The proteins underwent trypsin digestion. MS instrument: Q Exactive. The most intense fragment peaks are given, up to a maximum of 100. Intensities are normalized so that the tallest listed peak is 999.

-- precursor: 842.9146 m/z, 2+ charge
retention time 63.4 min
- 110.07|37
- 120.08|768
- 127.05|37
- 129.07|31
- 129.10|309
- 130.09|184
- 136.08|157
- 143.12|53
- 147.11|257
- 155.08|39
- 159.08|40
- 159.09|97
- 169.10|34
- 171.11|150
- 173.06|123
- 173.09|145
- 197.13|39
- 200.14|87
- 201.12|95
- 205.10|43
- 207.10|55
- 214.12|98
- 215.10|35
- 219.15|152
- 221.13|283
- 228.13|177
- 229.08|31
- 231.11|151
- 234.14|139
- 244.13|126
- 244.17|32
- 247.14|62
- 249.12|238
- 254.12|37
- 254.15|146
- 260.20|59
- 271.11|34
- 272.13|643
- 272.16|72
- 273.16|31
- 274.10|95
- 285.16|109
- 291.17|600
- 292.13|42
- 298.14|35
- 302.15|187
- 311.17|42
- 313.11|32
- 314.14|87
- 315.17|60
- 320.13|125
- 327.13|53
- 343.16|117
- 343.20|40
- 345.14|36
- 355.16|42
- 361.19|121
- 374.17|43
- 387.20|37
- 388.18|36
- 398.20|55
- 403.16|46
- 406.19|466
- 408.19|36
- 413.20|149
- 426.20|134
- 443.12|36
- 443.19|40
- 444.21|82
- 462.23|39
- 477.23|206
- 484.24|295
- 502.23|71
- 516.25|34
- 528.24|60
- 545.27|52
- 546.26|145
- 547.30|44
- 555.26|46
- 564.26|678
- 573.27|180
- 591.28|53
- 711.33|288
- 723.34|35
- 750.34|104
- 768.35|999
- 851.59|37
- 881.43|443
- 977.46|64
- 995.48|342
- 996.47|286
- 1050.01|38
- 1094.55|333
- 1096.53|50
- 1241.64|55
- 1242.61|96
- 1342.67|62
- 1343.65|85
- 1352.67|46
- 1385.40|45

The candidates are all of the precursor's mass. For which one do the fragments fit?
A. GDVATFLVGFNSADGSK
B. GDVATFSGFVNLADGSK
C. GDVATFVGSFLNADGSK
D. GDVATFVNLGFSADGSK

Result: D, GDVATFVNLGFSADGSK. For the b and y ions, the match counts are 14 for A, 13 for B, 14 for C and 18 for D.

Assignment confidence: 0.99
Assigned peaks: immonium F (120.08) | y1-H2O (129.10) | y1-NH3 (130.09) | internal VA-CO (143.12) | y1 (147.11) | internal AT-H2O (155.08) | internal SA (159.08) | internal VA (171.11) | b2 (173.06) | internal AT (173.09) | internal NL-CO (200.14) | internal GF (205.10) | internal VN (214.12) | internal DV (215.10) | internal FV-CO (219.15) | internal TF-CO (221.13) | internal NL (228.13) | internal TF-H2O (231.11) | y2 (234.14) | a3 (244.13) | internal FV (247.14) | internal TF (249.12) | b3-H2O (254.12) | internal VAT-H2O (254.15) | b3 (272.13) | internal VAT (272.16) | y3-H2O (273.16) | internal NLG (285.16) | y3 (291.17) | internal GFS (292.13) | a4 (315.17) | b4 (343.16) | internal FVN (361.19) | y4-H2O (388.18) | y4 (406.19) | b5-H2O (426.20) | b5 (444.21) | internal TFVN (462.23) | y5 (477.23) | y6-H2O (546.26) | y6 (564.26) | b6-H2O (573.27) | b6 (591.28) | y7 (711.33) | y8-H2O (750.34) | y8 (768.35) | y9 (881.43) | y10 (995.48) | y11 (1094.55) | y12 (1241.64) | y13 (1342.67)